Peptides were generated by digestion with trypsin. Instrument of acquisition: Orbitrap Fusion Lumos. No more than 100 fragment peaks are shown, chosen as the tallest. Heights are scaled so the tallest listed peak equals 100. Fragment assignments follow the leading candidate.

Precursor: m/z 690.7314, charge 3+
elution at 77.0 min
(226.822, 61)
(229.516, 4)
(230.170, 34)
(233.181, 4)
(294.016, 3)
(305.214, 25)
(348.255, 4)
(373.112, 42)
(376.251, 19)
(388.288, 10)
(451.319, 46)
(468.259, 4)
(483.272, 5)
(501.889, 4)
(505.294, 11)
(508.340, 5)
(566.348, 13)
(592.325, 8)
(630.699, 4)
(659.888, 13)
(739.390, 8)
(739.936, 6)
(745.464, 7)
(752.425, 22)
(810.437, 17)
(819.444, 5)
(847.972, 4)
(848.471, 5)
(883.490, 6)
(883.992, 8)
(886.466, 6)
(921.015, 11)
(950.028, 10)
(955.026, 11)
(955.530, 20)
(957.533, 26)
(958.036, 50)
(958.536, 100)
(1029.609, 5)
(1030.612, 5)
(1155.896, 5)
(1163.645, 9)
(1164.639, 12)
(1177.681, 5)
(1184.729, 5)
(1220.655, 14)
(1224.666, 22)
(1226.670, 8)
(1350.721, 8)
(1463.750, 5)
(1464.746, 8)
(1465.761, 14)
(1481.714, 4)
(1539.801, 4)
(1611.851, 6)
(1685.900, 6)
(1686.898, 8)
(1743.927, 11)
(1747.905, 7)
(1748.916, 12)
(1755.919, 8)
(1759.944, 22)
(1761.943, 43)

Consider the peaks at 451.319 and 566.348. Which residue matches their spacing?
The gap equals 115.029 and corresponds to aspartate (D), which has a residue mass of 115.027.

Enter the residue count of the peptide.
Residue count: 9.

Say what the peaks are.
* 305.214 = tag ion
* 348.255 = a1
* 376.251 = b1
* 451.319 = y1
* 505.294 = b2
* 566.348 = y2
* 592.325 = b3
* 659.888 = b6 2+
* 739.390 = b4
* 739.936 = y6 2+
* 752.425 = y3
* 810.437 = b8 2+
* 847.972 = y8 2+
* 848.471 = y8 2+ 13C
* 886.466 = b5
* 1184.729 = y4

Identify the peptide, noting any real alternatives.
[TMTpro]-AESFFK[TMTpro]WDK[TMTpro] (prob. 0.99)

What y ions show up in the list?
y1, y2, y3, y4, y6 and y8.

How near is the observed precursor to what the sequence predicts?
The deviation from the calculated m/z of 690.7329 is -2.1 ppm.